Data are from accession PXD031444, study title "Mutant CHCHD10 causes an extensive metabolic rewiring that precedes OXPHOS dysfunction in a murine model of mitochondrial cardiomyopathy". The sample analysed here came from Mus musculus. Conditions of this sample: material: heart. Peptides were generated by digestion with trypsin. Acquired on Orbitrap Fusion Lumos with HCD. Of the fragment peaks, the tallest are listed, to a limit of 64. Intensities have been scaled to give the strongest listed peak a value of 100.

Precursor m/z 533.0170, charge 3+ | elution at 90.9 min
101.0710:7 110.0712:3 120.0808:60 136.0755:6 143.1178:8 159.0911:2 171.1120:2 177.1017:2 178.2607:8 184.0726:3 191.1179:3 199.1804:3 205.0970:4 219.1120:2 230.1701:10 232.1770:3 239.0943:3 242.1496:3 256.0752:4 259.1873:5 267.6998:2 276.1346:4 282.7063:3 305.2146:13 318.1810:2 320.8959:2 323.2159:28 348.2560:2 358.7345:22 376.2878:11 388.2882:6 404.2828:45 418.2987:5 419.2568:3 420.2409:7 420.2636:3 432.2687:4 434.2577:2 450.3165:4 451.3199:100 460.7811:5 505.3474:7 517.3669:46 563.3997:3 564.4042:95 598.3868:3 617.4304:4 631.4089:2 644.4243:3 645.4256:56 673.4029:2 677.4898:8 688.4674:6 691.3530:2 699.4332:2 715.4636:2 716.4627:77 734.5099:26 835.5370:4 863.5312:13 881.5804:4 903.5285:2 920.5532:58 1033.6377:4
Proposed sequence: [TMTpro]-VIQAFGILK[TMTpro]
Posterior probability: 99%
Close rivals: n/a
Intensity explained: 80%; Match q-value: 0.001; From protein: Fumarate hydratase, mitochondrial (Fh, P97807); Residues: 89-97; Species: Mus musculus; Observed mass: 1596.029 Da; Stretches of unproven order: none
Annotation:
451.3199 → y1+
564.4042 → y2+
716.4627 → b4+
120.0808 → imm F
920.5532 → b6+
645.4256 → b3+
517.3669 → b2+
404.2828 → b1+
734.5099 → y4+
305.2146 → tag ion
863.5312 → b5+
376.2878 → a1+
143.1178 → int GI-CO
677.4898 → y3+
101.0710 → imm Q
688.4674 → a4+
276.1346 → int AFG
881.5804 → y5+
617.4304 → a3+
1033.6377 → b7+
205.0970 → int FG
835.5370 → a5+
191.1179 → int AF-CO
282.7063 → y2++
242.1496 → int IQ
219.1120 → int AF
171.1120 → int GI
177.1017 → int FG-CO
699.4332 → b4-NH3+
903.5285 → b6-NH3+
318.1810 → int FGI